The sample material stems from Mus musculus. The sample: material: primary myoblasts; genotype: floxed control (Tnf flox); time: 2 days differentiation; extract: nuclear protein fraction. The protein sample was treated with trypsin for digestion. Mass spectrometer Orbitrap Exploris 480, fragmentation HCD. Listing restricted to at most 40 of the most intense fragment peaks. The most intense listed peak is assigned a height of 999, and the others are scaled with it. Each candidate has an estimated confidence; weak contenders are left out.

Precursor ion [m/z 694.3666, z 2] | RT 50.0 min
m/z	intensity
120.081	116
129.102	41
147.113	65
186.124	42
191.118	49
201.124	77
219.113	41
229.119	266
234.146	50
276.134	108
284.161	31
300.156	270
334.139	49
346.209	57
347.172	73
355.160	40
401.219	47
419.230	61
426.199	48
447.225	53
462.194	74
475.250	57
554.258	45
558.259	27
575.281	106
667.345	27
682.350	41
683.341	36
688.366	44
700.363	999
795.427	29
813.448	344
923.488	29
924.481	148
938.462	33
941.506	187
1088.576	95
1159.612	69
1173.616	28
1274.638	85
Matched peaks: 147.113 y1 +K, 346.209 y3 +AQ, 475.250 y4 +E, 700.363 y6 +PQ, 813.448 y7 +L, 941.506 y8 +Q, 1088.576 y9 +F, 1159.612 y10 +A, 1274.638 y11 +D, 229.119 b2 +ID, 300.156 b3 +A, 447.225 b4 +F, 575.281 b5 +Q, 688.366 b6 +L, 129.102 y1-H2O, 682.350 y6-H2O, 683.341 y6-NH3, 923.488 y8-H2O, 924.481 y8-NH3, 558.259 b5-NH3, 201.124 a2, 419.230 a4, 191.118 int AF-CO, 219.113 int AF, 276.134 int FQ, 334.139 int DAF, 347.172 int AFQ, 355.160 int PQE, 426.199 int PQEA, 554.258 int PQEAQ, 120.081 immonium F
Best match: IDAFQLPQEAQK [99%]
Modified residues: none | Chemical formula: C62H98N16O20 | Calculated mass: 1386.7143 Da | Precursor error: +3.1 ppm | Matched intensity: 91% | Cleavages seen: 9 of 11 | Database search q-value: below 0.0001 | From protein: Utrophin (Utrn, E9Q6R7) | Protein positions: 1368-1379 | Neutral mass: 1386.719 Da